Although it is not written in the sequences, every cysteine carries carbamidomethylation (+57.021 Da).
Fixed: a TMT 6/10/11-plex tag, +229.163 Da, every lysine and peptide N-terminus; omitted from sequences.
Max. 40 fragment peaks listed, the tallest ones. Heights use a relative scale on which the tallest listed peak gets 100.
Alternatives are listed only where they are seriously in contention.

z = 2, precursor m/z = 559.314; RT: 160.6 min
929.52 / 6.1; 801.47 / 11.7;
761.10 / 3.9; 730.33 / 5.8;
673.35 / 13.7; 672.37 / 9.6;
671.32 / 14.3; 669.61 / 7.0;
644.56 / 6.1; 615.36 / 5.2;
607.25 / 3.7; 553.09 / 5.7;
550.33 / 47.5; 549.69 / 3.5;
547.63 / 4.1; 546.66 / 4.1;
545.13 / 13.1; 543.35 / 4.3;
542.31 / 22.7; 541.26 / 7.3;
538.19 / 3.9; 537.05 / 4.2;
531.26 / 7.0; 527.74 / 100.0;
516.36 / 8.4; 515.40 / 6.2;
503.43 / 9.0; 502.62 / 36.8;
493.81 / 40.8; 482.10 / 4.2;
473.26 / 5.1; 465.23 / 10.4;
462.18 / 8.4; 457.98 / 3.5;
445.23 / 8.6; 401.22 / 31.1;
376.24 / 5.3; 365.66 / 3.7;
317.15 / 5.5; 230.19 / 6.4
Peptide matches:
  AAMGLGAQGL (prob. 0.99)
Modified residues: only the fixed ones
Chemical formula: C45[13C]4H85N12[15N]O14S
Bond coverage: 5 of 9
Observed mass: 1116.613 Da
Assignments:
parent-H2O++	550.33
b4-H2O	542.31
b5	673.35
b7	801.47
y5	445.23
y6-NH3	541.26
b8	929.52
b6	730.33
y3	317.15
y7	615.36
b4-H2O iso1	543.35

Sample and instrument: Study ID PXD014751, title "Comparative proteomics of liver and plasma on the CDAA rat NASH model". Species: Rattus norvegicus. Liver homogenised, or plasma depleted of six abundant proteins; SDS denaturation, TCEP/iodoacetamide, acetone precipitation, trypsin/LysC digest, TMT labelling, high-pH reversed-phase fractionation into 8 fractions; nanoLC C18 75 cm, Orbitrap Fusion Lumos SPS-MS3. Sample details: strain: Han Wistar (RjHan:WI); time: 12 weeks on diet; diet: CDAA and CSAA animals mixed in one TMT plex. The digesting enzyme was trypsin. Instrument and fragmentation method: Orbitrap Fusion Lumos, CID. Expect fragment mass errors of up to 0.5 m/z.